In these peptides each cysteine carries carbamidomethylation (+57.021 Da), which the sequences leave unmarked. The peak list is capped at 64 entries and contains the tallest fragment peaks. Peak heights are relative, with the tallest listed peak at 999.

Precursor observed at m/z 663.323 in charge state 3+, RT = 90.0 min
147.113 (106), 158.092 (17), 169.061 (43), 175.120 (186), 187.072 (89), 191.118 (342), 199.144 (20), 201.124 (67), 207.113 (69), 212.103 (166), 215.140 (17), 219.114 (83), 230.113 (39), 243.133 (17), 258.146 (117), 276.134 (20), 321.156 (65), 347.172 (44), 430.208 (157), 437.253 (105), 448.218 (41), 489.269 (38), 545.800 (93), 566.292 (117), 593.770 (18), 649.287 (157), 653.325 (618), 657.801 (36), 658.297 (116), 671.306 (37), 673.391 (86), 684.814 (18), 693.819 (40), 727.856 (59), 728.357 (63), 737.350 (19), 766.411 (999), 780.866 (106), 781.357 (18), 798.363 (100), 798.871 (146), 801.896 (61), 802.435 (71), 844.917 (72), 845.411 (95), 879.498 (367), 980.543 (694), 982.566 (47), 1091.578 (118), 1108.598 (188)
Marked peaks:
  147.113 y1
  169.061 b2-H2O
  187.072 b2
  258.146 y2-H2O
  489.269 y4
  673.391 y6
  727.856 y13++
  728.357 y13++ 13C
  802.435 y7
  844.917 y15++
First choice: EGLSFIETSALEALNVEK plus a calcium ion in place of two protons (+37.947 Da), site not determined, 40%; alternatively another sequence or form, 60%
Neutral mass: 1986.947 Da

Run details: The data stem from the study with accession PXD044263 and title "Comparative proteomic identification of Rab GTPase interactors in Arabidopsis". Sample organism: Arabidopsis thaliana. Experimental condition: strain: Col-0; material: roots; treatment: naphthyl acetic acid; dose: 5 µM; time: 3 days after treatment (17 days growth); medium: 0.3x Murashige and Skoog, 1% sucrose, liquid; extract: anti-GFP co-immunoprecipitation of crosslinked microsomes. The protease used was trypsin. Instrument for these spectra: Q Exactive.